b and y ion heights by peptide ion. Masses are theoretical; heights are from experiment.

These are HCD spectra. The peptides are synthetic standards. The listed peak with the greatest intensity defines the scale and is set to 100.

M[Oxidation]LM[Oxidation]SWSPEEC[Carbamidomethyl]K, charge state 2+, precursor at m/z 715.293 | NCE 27
#1 147.113[7] (y1)
#2 261.127[44] (b2)
#3 307.143[33] (y2)
#4 408.162[41] (b3)
#5 436.186[12] (y3)
#6 468.200[1] (y7²⁺)
#7 495.194[13] (b4)
#8 565.229[5] (y4)
#9 585.234[13] (y9²⁺)
#10 641.776[6] (y10²⁺)
#11 662.281[100] (y5)
#12 681.273[8] (b5)
#13 749.313[97] (y6)
#14 768.305[11] (b6)
#15 935.393[36] (y7)
#16 994.401[2] (b8)
#17 1022.425[84] (y8)
#18 1123.443[3] (b9)
#19 1169.460[61] (y9)
#20 1282.544[5] (y10)

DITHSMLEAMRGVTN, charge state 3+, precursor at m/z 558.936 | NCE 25
#1 133.061[91] (y1)
#2 229.118[18] (b2)
#3 234.108[38] (y2)
#4 333.177[3] (y3)
#5 374.692[7] (y7²⁺)
#6 390.198[4] (y4)
#7 464.216[9] (b8²⁺)
#8 467.225[5] (b4)
#9 499.734[6] (b9²⁺)
#10 546.299[14] (y5)
#11 643.305[16] (b11²⁺)
#12 671.816[16] (b12²⁺)
#13 677.340[25] (y6)
#14 685.297[22] (b6)
#15 721.350[84] (b13²⁺)
#16 723.845[5] (y13²⁺)
#17 748.377[25] (y7)
#18 771.874[100] (b14²⁺)
#19 798.381[20] (b7)
#20 877.420[9] (y8)
#21 927.424[17] (b8)
#22 998.461[7] (b9)

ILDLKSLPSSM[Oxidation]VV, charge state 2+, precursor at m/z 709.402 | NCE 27
#1 118.086[2] (y1)
#2 217.155[24] (y2)
#3 227.175[26] (b2)
#4 342.202[21] (b3)
#5 364.190[8] (y3)
#6 455.286[6] (b4)
#7 527.811[8] (b10²⁺)
#8 538.254[4] (y5)
#9 601.328[18] (b11²⁺)
#10 635.307[100] (y6)
#11 650.863[12] (b12²⁺)
#12 670.413[11] (b6)
#13 748.391[3] (y7)
#14 783.497[48] (b7)
#15 835.423[3] (y8)
#16 880.550[4] (b8)
#17 963.518[10] (y9)
#18 967.582[8] (b9)
#19 1054.614[8] (b10)
#20 1076.602[7] (y10)
#21 1191.629[22] (y11)
#22 1201.650[22] (b11)
#23 1304.713[3] (y12)

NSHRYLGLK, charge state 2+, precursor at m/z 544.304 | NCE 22
#1 147.113[66] (y1)
#2 202.082[11] (b2)
#3 260.197[14] (y2)
#4 317.218[38] (y3)
#5 443.767[76] (y7²⁺)
#6 471.251[58] (b8²⁺)
#7 487.283[24] (y8²⁺)
#8 495.242[15] (b4)
#9 593.366[16] (y5)
#10 771.390[32] (b6)
#11 828.411[25] (b7)
#12 941.495[100] (b8)

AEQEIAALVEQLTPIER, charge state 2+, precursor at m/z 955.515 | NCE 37
#1 175.119[49] (y1)
#2 201.087[33] (b2)
#3 304.162[11] (y2)
#4 329.146[46] (b3)
#5 417.246[3] (y3)
#6 458.188[47] (b4)
#7 514.298[100] (y4)
#8 615.346[39] (y5)
#9 642.309[13] (b6)
#10 713.346[15] (b7)
#11 728.430[17] (y6)
#12 826.430[5] (b8)
#13 856.489[28] (y7)
#14 925.499[2] (b9)
#15 985.531[41] (y8)
#16 1084.600[49] (y9)
#17 1197.684[33] (y10)
#18 1268.721[39] (y11)
#19 1339.758[53] (y12)
#20 1452.842[13] (y13)
#21 1581.885[5] (y14)

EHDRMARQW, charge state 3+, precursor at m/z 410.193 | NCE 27
#1 205.097[10] (y1)
#2 267.109[7] (b2)
#3 424.221[30] (y6²⁺)
#4 448.711[7] (b7²⁺)
#5 481.735[100] (y7²⁺)
#6 489.257[9] (y3)
#7 512.741[22] (b8²⁺)
#8 550.264[31] (y8²⁺)
#9 560.294[16] (y4)
#10 691.334[10] (y5)

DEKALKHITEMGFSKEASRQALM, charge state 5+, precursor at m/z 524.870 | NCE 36
#1 150.058[100] (y1)
#2 187.090[1] (b3²⁺)
#3 245.077[10] (b2)
#4 263.142[5] (y2)
#5 343.198[1] (b6²⁺)
#6 346.198[1] (b9³⁺)
#7 373.172[3] (b3)
#8 389.212[2] (b10³⁺)
#9 411.727[6] (b7²⁺)
#10 444.209[10] (b4)
#11 451.899[1] (b12³⁺)
#12 468.269[12] (b8²⁺)
#13 500.922[1] (b13³⁺)
#14 517.277[2] (y9²⁺)
#15 518.793[4] (b9²⁺)
#16 529.933[1] (b14³⁺)
#17 557.293[9] (b5)
#18 560.793[4] (y10²⁺)
#19 583.314[26] (b10²⁺)
#20 615.645[1] (b16³⁺)
#21 618.339[1] (y5)
#22 634.327[2] (y11²⁺)
#23 648.834[3] (b11²⁺)
#24 662.838[6] (y12²⁺)
#25 668.335[2] (b18³⁺)
#26 677.345[11] (b12²⁺)
#27 685.388[3] (b6)
#28 705.371[4] (y6)
#29 720.369[2] (b19³⁺)
#30 726.378[1] (y19³⁺)
#31 750.879[7] (b13²⁺)
#32 763.055[3] (b20³⁺)
#33 776.408[2] (y7)
#34 786.734[7] (b21³⁺)
#35 794.395[4] (b14²⁺)
#36 822.447[1] (b7)
#37 858.443[4] (b15²⁺)
#38 905.451[2] (y8)
#39 935.531[1] (b8)

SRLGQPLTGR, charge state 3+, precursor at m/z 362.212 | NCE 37
#1 175.119[57] (y1)
#2 207.627[1] (b4²⁺)
#3 232.140[20] (y2)
#4 244.140[29] (b2)
#5 271.656[2] (b5²⁺)
#6 272.166[7] (y5²⁺)
#7 320.182[2] (b6²⁺)
#8 333.188[100] (y3)
#9 357.224[7] (b3)
#10 414.246[48] (b4)
#11 446.272[48] (y4)
#12 499.299[2] (y9²⁺)
#13 542.305[75] (b5)
#14 543.325[58] (y5)

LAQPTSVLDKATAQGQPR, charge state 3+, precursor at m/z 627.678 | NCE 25
#1 185.128[5] (b2)
#2 272.172[1] (y2)
#3 313.187[11] (b3)
#4 328.677[1] (y6²⁺)
#5 457.252[2] (y4)
#6 478.767[1] (y9²⁺)
#7 536.281[1] (y10²⁺)
#8 585.310[2] (y5)
#9 592.823[6] (y11²⁺)
#10 642.357[2] (y12²⁺)
#11 656.347[2] (y6)
#12 685.873[4] (y13²⁺)
#13 736.397[3] (y14²⁺)
#14 741.402[1] (b15²⁺)
#15 757.395[2] (y7)
#16 784.923[100] (y15²⁺)
#17 828.432[2] (y8)
#18 848.952[8] (y16²⁺)
#19 884.471[6] (y17²⁺)
#20 956.527[1] (y9)
#21 1184.638[1] (y11)